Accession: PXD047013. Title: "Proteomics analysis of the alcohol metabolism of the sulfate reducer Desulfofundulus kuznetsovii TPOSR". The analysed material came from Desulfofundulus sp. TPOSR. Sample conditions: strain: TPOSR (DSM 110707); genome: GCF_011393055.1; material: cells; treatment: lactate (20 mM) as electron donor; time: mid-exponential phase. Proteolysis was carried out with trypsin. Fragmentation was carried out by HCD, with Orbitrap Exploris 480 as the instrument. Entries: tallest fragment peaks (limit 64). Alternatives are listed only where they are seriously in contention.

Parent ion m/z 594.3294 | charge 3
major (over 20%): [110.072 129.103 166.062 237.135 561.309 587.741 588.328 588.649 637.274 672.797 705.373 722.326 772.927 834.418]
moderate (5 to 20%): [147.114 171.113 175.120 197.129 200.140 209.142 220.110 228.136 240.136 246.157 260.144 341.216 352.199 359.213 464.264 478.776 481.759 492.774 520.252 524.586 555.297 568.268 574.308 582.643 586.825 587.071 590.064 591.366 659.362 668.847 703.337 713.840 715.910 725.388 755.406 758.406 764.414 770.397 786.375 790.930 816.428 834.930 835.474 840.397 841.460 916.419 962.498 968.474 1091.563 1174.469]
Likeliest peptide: VHNLLLEKESWREK, 99%
Formula: C80H129N23O23; Intensity explained: 47%; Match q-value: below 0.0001; Precursor neutral mass: 1779.966 Da; Residues the ladder does not order: S10-E13
Fragment assignments: y1-H2O at 129.10, y12²⁺ at 772.93, y13³⁺ at 561.31, imm. H at 110.07, y6 at 834.42, b2 at 237.14, precursor-NH3³⁺ at 588.65, y5 at 705.37, precursor-H2O³⁺ at 588.33, a2 at 209.14, y13²⁺ at 841.46, y8 at 1091.56, y11²⁺ at 715.91, y10²⁺ at 659.36, y7²⁺ at 481.76, y12-NH3²⁺ at 764.41, y7 at 962.50, y1 at 147.11, b4 at 464.26